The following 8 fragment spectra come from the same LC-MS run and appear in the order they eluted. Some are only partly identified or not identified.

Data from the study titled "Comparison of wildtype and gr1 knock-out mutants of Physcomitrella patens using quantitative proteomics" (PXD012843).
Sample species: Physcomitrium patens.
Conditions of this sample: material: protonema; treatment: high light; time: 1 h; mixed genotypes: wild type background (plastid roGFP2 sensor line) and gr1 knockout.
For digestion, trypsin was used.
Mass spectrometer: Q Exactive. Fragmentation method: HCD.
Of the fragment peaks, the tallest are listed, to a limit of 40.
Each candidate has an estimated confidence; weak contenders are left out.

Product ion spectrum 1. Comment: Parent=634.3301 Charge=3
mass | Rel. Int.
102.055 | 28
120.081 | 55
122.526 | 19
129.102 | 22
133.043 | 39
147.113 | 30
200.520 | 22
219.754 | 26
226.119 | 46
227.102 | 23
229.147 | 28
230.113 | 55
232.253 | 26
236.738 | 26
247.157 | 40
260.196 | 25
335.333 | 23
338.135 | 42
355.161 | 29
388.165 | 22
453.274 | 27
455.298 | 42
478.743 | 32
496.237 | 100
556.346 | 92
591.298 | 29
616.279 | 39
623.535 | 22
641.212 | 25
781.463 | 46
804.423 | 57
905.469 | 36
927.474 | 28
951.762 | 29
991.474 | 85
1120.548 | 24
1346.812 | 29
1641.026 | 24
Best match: KGVAVTPQEPEM(ox)SAAELK
Certainty: strong
Next best: n/a
Modifications: oxidation on M12 | Calculated monoisotopic mass: 1899.9612 Da | Precursor mass error: +3.8 ppm | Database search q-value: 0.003 | Protein: Uncharacterized protein (LOC112281643, A0A2K1KN72) | Protein positions: 78-95
Annotation:
immonium E: 102.055
y1-H2O: 129.102
y1: 147.113
internal SAA: 230.113
y2: 260.196
internal PQE: 355.161
b5: 455.298
y9^2: 496.237
b6: 556.346
y11-NH3^2: 616.279
b8: 781.463
y9-CH4SO: 927.474
y9: 991.474

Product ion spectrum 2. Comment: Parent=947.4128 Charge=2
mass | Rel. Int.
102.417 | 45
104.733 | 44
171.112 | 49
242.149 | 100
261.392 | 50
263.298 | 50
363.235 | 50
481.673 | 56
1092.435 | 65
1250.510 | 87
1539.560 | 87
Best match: VAALC(cam)ESANEDVSEDER
Certainty: strong
Next best: n/a
Modifications: carbamidomethylation on C5 | Calculated monoisotopic mass: 1892.8058 Da | Precursor mass error: +2.8 ppm | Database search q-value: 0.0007 | Protein: Malonyl-CoA:ACP transacylase (MAT) domain-containing protein (LOC112273646, A0A7I4FCZ7) | Protein positions: 261-277
Annotation:
b2: 171.112
b3: 242.149
y9: 1092.435
y11: 1250.510
y13: 1539.560

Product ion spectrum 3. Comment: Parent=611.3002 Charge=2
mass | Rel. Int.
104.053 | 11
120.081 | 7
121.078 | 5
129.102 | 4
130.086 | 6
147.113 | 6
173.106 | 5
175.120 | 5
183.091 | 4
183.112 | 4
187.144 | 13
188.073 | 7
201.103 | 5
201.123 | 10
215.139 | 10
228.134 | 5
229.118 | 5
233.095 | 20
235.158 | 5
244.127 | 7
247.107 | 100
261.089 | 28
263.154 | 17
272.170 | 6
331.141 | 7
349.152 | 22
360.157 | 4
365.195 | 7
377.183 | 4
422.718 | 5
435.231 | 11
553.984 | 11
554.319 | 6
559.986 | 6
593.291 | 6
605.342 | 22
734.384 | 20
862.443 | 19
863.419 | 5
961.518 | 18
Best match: MEVQEGIYPR
Certainty: very strong
Next best: n/a
Modifications: none | Calculated monoisotopic mass: 1220.5860 Da | Precursor mass error: -0.1 ppm | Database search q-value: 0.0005 | Protein: Photosystem I assembly protein Ycf4 (ycf4, Q6YXR4) | Protein positions: 130-139
Annotation:
immonium M: 104.053
y1: 175.120
a2: 233.095
b2: 261.089
y2: 272.170
b3: 360.157
y7-H2O^2: 422.718
y3: 435.231
y5: 605.342
y6: 734.384
y7: 862.443
y8: 961.518

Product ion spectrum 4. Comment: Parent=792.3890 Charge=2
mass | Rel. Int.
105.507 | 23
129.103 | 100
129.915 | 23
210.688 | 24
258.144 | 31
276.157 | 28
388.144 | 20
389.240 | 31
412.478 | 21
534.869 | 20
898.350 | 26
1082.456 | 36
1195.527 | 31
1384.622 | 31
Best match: KAADFSTDDMILEK
Certainty: strong
Next best: n/a
Modifications: none | Calculated monoisotopic mass: 1582.7549 Da | Precursor mass error: +5.4 ppm | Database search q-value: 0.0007 | Protein: NAD-dependent epimerase/dehydratase domain-containing protein (LOC112275182, A9SEW4) | Protein positions: 398-411
Annotation:
y1-H2O: 129.103
y2-H2O: 258.144
y2: 276.157
y3: 389.240
b10: 1082.456
b11: 1195.527
y12: 1384.622

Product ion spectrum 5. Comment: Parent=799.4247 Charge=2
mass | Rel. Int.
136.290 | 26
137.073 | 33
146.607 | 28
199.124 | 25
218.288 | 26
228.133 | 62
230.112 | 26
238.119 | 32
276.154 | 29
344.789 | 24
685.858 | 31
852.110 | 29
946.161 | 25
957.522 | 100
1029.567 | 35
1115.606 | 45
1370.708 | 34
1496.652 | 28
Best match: LNPAASSPTLVVGDEK
Certainty: weak
Next best: LNPSASAPTLVVGDEK [very weak]
Annotation (first sequence):
b2: 228.133
internal AAS: 230.112
y2: 276.154
y14^2: 685.858
y9: 957.522
y14: 1370.708

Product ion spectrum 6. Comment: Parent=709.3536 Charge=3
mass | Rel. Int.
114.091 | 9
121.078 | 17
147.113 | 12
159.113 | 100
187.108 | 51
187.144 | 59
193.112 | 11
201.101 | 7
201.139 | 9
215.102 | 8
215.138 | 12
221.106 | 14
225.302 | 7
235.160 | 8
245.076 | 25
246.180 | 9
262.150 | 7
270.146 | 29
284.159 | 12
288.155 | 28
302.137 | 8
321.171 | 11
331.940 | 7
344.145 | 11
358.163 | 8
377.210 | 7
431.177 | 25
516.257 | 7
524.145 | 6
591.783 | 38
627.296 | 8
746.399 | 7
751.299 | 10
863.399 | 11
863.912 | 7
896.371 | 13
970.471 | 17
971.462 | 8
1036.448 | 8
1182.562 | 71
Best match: SVTISVDEIPDSHNEAWVK
Certainty: strong
Next best: n/a
Modifications: none | Calculated monoisotopic mass: 2125.0328 Da | Precursor mass error: +2.9 ppm | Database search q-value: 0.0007 | Protein: Methyltransferase type 11 domain-containing protein (LOC112275691, A0A2K1IK52) | Protein positions: 524-542
Annotation:
y1: 147.113
a2: 159.113
b2: 187.108
internal TI-CO: 187.144
internal VD: 215.102
internal TI: 215.138
internal DE: 245.076
y2: 246.180
b3-H2O: 270.146
b3: 288.155
internal SVD: 302.137
internal VDE: 344.145
internal DEI: 358.163
internal SVDE: 431.177
y10^2: 591.783
y15^2: 863.399
y8: 970.471
y10: 1182.562

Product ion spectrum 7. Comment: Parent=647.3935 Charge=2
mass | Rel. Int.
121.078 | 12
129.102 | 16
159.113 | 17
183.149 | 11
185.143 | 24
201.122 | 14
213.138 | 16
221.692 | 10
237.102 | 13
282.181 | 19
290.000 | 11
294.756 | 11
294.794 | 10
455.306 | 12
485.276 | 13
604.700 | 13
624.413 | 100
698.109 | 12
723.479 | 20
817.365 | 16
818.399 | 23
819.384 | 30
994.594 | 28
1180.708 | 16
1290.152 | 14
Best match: ISVGDVVPPIGLK
Certainty: strong
Next best: n/a
Modifications: none | Calculated monoisotopic mass: 1292.7704 Da | Precursor mass error: +1.6 ppm | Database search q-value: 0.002 | Protein: thioredoxin-dependent peroxiredoxin (PHYPA_002718, A0A2K1L1M3) | Protein positions: 117-129
Annotation:
y1-H2O: 129.102
b2: 201.122
b3-H2O: 282.181
y6: 624.413
y7: 723.479
y10: 994.594
y12: 1180.708

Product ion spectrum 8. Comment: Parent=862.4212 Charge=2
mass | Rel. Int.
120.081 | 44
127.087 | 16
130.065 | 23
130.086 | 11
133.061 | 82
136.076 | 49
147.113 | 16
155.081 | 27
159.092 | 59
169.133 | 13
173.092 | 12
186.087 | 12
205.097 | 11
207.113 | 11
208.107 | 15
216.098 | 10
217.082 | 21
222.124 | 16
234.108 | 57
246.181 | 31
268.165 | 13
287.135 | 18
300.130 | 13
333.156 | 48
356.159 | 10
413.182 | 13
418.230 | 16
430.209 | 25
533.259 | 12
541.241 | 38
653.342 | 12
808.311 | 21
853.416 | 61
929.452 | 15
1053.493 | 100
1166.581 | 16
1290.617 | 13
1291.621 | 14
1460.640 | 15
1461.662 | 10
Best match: QPFGQIPFFEDGDVK
Certainty: very strong
Next best: n/a
Modifications: none | Calculated monoisotopic mass: 1722.8253 Da | Precursor mass error: +1.5 ppm | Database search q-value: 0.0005 | Protein: glutathione transferase (GSTF3, A9RSP0) | Protein positions: 52-66
Annotation:
immonium F: 120.081
y1-NH3: 130.086
y1: 147.113
internal GQ: 186.087
internal FG: 205.097
b2-H2O: 208.107
y2: 246.181
internal FGQ: 333.156
b3-NH3: 356.159
b4-NH3: 413.182
y4: 418.230
b4: 430.209
y5: 533.259
b5-NH3: 541.241
b6-H2O: 653.342
precursor-H2O^2: 853.416
y9: 1053.493
y10: 1166.581
b13-H2O: 1460.640